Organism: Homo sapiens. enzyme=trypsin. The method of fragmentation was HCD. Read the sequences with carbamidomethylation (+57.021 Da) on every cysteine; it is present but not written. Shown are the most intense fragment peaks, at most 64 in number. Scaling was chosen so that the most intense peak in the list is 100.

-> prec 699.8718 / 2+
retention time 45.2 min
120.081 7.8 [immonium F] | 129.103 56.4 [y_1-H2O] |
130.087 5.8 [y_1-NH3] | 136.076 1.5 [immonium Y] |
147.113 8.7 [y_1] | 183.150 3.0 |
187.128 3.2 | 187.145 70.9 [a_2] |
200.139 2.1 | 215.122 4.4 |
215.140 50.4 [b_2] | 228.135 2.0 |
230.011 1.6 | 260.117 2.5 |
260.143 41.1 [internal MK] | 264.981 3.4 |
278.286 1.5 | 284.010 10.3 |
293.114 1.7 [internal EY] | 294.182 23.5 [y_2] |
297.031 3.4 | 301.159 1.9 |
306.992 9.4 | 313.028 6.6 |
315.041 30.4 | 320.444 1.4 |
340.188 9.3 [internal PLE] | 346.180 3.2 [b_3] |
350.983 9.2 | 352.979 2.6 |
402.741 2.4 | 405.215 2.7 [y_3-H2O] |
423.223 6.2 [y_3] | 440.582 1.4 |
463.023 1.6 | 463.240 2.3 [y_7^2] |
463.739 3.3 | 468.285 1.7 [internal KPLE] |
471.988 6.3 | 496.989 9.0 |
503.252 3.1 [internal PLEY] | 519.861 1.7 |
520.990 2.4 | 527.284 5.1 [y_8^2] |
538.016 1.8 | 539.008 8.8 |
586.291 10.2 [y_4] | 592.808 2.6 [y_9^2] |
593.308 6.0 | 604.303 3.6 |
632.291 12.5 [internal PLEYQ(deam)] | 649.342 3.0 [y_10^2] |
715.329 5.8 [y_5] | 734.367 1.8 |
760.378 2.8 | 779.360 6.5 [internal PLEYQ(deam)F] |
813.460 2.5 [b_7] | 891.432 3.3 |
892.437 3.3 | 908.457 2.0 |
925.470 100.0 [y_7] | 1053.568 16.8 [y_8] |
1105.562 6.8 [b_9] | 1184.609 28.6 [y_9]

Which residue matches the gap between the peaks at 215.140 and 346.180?
The gap amounts to 131.040; the matching residue is methionine (M) at residue mass 131.040.

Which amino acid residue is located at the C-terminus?
Lysine (K)

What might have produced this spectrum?
1. TIMKPLEYQ(deam)FK (prob. 99%)

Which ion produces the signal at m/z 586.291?
m/z: 586.291 | Ion: y_4 | Description: the last 4 residues (YQFK), charge 1+

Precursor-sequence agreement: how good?
The calculated m/z is 699.8705, so the error is +1.8 ppm.

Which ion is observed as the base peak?
For m/z 925.470, the assignment is y_7: the last 7 residues (PLEYQFK), charge 1+.